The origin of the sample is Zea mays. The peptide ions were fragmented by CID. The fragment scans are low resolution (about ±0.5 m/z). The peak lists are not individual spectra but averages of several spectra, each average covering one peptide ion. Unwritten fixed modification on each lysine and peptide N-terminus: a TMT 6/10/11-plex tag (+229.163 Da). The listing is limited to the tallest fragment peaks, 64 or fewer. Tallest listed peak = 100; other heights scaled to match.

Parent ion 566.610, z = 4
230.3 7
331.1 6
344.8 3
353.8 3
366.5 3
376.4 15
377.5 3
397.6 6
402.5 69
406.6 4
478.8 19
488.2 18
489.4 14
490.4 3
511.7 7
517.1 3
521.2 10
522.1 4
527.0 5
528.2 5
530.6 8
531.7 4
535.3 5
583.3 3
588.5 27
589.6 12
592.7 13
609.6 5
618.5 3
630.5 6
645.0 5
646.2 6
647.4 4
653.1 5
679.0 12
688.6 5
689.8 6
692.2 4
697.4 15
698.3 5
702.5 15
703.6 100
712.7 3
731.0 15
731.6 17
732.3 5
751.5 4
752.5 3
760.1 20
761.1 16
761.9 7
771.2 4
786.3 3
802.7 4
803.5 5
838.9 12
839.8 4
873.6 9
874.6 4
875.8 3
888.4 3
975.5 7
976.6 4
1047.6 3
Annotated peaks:
376.4: y1
377.5: y1 isotope
402.5: b3^2+
521.2: b8^3+
588.5: y3
589.6: y3 isotope
592.7: b10^3+
688.6: b2
702.5: y8^2+
703.6: y4
731.0: y9^2+
802.7: y5
803.5: b3
838.9: b9^2+
888.4: b10^2+
Rank 1: TKDGKPFVDVLK, very high
Formula: C94[13C]16H183N19[15N]4O26 | Share of listed intensity explained: 49% | Source protein: Fructose-bisphosphate aldolase, cytoplasmic isozyme (P08440) | Location: 83-94 | Organism: Zea mays | Stretches of unproven order: T1-K2, K5-F7